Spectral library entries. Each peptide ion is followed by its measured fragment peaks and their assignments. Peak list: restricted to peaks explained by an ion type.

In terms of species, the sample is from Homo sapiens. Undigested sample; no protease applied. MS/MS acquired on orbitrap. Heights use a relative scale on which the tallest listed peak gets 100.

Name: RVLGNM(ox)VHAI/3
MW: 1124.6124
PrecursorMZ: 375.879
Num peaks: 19
86.097 100 immonium L/I
87.056 11 immonium N
110.072 28 immonium H
112.087 2 immonium R-NH3
132.103 20 y1+
203.139 5 y2+
228.182 10 a2+
256.178 29 b2+
308.172 5 VHA internal
340.200 12 y3+
341.266 4 a3+
369.262 7 b3+
426.284 23 b4+
439.267 6 y4+
453.736 2 b8-NH3++
512.330 3 a5+
540.328 25 b5+
586.297 3 y5+
623.364 19 b6-CH4SO+
Certainty: near certain, 99%

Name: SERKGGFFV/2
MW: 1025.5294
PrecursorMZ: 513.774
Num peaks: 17
72.082 47 immonium V
84.045 8 immonium E-H2O
84.082 30 immonium K-NH3
102.056 8 immonium E
118.087 17 y1+
120.081 75 immonium F
189.088 12 a2+
217.082 15 b2+
265.155 26 y2+
373.187 6 b3+
381.699 12 b7++
615.318 9 b6+
734.398 61 a7+
762.394 40 b7+
891.446 11 b8-H2O+
909.455 44 b8+
1026.537 100 precursor+
Certainty: near certain, 99%